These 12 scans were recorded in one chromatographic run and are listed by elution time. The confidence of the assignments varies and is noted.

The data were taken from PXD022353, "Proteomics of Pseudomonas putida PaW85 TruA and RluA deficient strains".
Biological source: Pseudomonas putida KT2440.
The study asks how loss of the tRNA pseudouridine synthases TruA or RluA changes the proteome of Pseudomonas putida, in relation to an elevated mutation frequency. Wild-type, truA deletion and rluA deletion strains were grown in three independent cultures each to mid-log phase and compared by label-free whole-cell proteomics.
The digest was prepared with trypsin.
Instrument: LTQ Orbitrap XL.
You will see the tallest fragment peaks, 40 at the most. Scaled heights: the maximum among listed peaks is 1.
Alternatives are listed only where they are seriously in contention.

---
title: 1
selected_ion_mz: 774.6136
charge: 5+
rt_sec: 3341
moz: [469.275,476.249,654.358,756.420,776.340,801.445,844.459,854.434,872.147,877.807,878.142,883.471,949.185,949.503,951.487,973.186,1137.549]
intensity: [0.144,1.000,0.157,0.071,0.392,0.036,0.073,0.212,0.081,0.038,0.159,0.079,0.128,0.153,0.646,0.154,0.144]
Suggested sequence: AKPQPPKPEKKPEPPKEAPPTEQTVDAPPSNSPPQK with an M+2 precursor (prob. 60%)
Observed mass: 3868.032 Da (M+2 peak)
Labelled peaks:
476.249 → y9++
951.487 → y9+
854.434 → y8+
878.142 → b24+++ isotope
469.275 → y4+
1137.549 → y11+
877.807 → b24+++
801.445 → b22+++

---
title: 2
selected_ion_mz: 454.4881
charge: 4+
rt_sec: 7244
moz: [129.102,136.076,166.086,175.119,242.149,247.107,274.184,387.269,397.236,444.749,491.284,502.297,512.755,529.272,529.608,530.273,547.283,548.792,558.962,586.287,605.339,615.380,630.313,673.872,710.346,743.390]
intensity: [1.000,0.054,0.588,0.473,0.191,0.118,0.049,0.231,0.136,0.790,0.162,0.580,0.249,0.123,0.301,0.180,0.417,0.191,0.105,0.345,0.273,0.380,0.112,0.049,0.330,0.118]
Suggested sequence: AKGAMALFGEKYGDTVR with an M+1 precursor (prob. 90%)
PTMs: none | Formula: C80H128N22O24S | Observed mass: 1813.923 Da (M+1 peak)
Labelled peaks:
175.119 → y1+
547.283 → y5+
586.287 → y10++
710.346 → y6+
512.755 → y9++
530.273 → b6+
529.272 → y5-H2O+
136.076 → immonium Y
274.184 → y2+

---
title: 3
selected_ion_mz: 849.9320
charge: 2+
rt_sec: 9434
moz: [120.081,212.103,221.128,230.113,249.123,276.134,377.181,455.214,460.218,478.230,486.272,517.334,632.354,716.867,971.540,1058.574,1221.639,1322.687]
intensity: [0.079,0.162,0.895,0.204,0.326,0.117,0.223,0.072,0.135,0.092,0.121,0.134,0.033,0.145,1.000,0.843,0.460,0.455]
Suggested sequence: TFQTYSPQ[+0.9840]IDSLAVK (prob. 95%)
PTMs: deamidation on Q8 | Formula: C77H119N17O26 | Error: -1.0 ppm | Observed mass: 1697.849 Da
Labelled peaks:
971.540 → y9+
221.128 → a2+
1058.574 → y10+
1221.639 → y11+
1322.687 → y12+
249.123 → b2+
377.181 → b3+
230.113 → internal QT
212.103 → internal QT-H2O
716.867 → y13-H2O++
460.218 → b4-H2O+
517.334 → y5+
486.272 → y9++
276.134 → internal FQ
478.230 → b4+
120.081 → immonium F
455.214 → internal PQ[+0.9840]ID
632.354 → y6+

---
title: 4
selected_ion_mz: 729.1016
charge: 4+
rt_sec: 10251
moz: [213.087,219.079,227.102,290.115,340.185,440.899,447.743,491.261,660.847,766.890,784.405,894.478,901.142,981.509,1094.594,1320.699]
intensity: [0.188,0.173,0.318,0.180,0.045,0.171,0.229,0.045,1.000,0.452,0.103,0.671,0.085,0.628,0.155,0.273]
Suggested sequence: SM[+15.9949]AANPIVFAC[+57.0215]SNPDPEISPELAHATR with an M+2 precursor (prob. 50%) or SMAANP[+15.9949]IVFAC[+57.0215]SNPDPEISPELAHATR with an M+2 precursor (prob. 5%)
Observed mass: 2912.377 Da (M+2 peak)
Labelled peaks (first sequence):
660.847 → y12++
894.478 → y8+
981.509 → y9+
766.890 → y14++
227.102 → internal PE
1320.699 → y12+
447.743 → y8++
213.087 → internal PD
290.115 → internal M[+15.9949]AA
219.079 → internal M[+15.9949]A
440.899 → y12+++
1094.594 → y10+
491.261 → y9++
340.185 → internal PEI

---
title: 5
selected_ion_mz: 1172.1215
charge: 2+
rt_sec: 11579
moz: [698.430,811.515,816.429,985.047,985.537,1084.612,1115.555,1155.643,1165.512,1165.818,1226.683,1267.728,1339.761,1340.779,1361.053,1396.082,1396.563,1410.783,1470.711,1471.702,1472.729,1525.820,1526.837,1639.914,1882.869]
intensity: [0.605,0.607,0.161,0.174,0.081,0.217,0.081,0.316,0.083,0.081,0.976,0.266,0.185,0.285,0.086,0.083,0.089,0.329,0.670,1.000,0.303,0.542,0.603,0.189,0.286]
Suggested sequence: MNKSELIDAIAASADIPKAVAGR with an M+2 precursor (prob. 50%) or MN[+0.9840]KSELIDAIAASADIPKAVAGR with an M+1 precursor (prob. 35%)
Observed mass: 2342.228 Da (M+2 peak)
Labelled peaks (first sequence):
1226.683 → y13+
811.515 → y8+
698.430 → y7+
1525.820 → y16+
1410.783 → y15+
1155.643 → y12+
1084.612 → y11+
1339.761 → y14+
816.429 → b7+
1115.555 → b10+

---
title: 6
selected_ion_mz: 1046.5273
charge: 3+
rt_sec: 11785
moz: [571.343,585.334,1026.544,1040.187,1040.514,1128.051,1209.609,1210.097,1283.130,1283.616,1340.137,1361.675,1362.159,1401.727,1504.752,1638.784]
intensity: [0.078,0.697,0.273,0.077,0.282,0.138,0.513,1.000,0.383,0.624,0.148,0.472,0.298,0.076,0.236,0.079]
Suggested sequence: KTIDIFYGSGTQAHNTDFIEQALPAIER with an M+2 precursor (prob. 50%) or KTIDIFYGSGTQAHN[+0.9840]TDFIEQALPAIER with an M+1 precursor (prob. 5%)
Observed mass: 3136.560 Da (M+2 peak)
Labelled peaks (first sequence):
585.334 → y5+
1209.609 → y22++
1283.130 → y23++
1040.514 → precursor-NH3+++ isotope
1026.544 → y9+
1128.051 → y21++
571.343 → b5+
1040.187 → precursor-NH3+++
1401.727 → y12+

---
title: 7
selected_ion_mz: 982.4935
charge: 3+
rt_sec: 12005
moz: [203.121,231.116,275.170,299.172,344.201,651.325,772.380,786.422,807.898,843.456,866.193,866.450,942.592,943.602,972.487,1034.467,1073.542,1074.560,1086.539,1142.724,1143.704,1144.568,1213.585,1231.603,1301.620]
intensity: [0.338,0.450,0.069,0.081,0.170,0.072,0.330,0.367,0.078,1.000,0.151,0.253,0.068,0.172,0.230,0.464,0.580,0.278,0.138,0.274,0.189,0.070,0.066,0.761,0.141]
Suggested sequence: FRAGLDADGMPVALEAVSATEGPTEALAGK with an M+1 precursor (prob. 90%)
PTMs: none | Formula: C127H206N34O44S | Observed mass: 2944.459 Da (M+1 peak)
Labelled peaks:
843.456 → y9+
1231.603 → y13+
1073.542 → y11+
1034.467 → b10+
786.422 → y8+
772.380 → b15++
972.487 → y10+
1301.620 → b13+
807.898 → b16++
651.325 → b13++
1144.568 → y12+
275.170 → y3+
1213.585 → b12-NH3+

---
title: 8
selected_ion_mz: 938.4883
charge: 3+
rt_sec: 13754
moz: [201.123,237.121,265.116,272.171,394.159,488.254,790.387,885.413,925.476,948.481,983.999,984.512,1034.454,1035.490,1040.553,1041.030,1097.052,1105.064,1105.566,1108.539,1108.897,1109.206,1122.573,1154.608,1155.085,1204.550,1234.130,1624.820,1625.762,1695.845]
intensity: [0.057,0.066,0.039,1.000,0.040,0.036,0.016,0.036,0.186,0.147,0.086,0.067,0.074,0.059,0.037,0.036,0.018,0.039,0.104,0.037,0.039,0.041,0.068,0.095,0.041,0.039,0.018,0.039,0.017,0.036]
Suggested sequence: SLFSAVELAPRDPILGLN[+0.9840]EAFNADPR (prob. 80%)
Observed mass: 2812.443 Da
Labelled peaks:
272.171 → y2+
948.481 → y17++
1154.608 → y21++
983.999 → y18++
1034.454 → y9+
201.123 → b2+
1204.550 → y11+
1105.064 → y20++
1624.820 → y15-H2O+
1040.553 → y19++
488.254 → b5-H2O+
1625.762 → y15-NH3+
790.387 → y7+

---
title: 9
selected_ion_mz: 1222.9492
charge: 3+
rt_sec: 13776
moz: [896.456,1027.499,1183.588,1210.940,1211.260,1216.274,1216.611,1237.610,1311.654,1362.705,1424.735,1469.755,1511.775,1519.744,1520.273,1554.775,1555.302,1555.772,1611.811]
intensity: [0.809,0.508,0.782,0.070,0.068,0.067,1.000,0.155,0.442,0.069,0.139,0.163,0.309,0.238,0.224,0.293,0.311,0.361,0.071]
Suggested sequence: QSDILATGGVHIGGTDFDKQ[+0.9840]LSLQGVMPLFGYGSR with an M+1 precursor (prob. 55%) or QSDILATGGVHIGGTDFDKQLSLQGVMPLFGYGSR with an M+2 precursor (prob. 30%)
Observed mass: 3665.826 Da (M+1 peak)
Labelled peaks (first sequence):
1216.611 → precursor-H2O+++
896.456 → y8+
1183.588 → y11+
1027.499 → y9+
1311.654 → y12+
1555.772 → b30-NH3++
1555.302 → y30++
1511.775 → y14+
1519.744 → y29++
1237.610 → y23++
1424.735 → y13+
1611.811 → y31++

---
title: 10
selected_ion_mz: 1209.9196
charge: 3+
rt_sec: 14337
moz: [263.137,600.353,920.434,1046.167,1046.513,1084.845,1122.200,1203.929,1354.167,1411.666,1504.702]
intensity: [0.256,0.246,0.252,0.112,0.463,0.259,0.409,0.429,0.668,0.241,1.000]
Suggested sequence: YVLDKGEDC[+57.0215]GQNGEAYELSLADRWIISQLQR with an M+1 precursor (prob. 60%)
Observed mass: 3626.737 Da (M+1 peak)
Labelled peaks:
1504.702 → y26++
1354.167 → y23++
1203.929 → precursor-NH3+++
1122.200 → y29+++
263.137 → b2+
920.434 → b8+
600.353 → y9++
1411.666 → y24++

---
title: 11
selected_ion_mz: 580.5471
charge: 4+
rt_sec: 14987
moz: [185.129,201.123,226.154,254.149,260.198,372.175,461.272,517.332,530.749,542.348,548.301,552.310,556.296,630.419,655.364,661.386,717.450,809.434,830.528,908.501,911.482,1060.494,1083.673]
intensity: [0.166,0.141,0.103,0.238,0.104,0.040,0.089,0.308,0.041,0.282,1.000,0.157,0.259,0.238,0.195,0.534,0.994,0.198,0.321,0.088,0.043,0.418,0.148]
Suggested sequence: LGDVMKESAEIAYSYISSNLK with an M+1 precursor (prob. 90%)
PTMs: none | Formula: C102H164N24O35S | Observed mass: 2318.159 Da (M+1 peak)
Labelled peaks:
548.301 → y5+
661.386 → y6+
1060.494 → b10+
260.198 → y2+
461.272 → y4+
911.482 → y8+
530.749 → b10++

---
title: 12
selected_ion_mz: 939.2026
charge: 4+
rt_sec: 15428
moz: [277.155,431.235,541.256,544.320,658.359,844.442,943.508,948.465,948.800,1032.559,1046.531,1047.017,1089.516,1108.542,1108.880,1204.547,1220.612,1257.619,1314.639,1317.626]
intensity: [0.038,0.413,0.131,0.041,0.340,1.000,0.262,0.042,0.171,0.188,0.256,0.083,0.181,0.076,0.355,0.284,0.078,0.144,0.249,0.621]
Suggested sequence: IVDPEDRNTTMLFGDAATATWMGENAVWNLGQAR with an M+3 precursor (prob. 55%)
Observed mass: 3752.781 Da (M+3 peak)
Labelled peaks:
844.442 → y7+
431.235 → y4+
658.359 → y6+
943.508 → y8+
1314.639 → y12+
1257.619 → y11+
544.320 → y5+